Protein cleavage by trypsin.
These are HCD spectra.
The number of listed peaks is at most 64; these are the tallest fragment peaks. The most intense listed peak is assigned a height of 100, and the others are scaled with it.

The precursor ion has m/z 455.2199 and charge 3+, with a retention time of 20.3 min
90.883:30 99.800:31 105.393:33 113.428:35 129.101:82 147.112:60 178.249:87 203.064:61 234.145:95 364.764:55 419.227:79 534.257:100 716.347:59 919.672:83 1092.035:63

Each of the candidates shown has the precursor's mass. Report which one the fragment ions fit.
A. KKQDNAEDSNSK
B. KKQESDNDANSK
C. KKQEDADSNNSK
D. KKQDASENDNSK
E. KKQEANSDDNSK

(B)
A count of matched b and y ions gives 3 for A, 6 for B, 3 for C, 3 for D and 3 for E.

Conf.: confident
Marked peaks:
* 129.101 = b2++
* 147.112 = y1
* 203.064 = int SD
* 234.145 = y2
* 419.227 = y4
* 534.257 = y5
* 716.347 = b6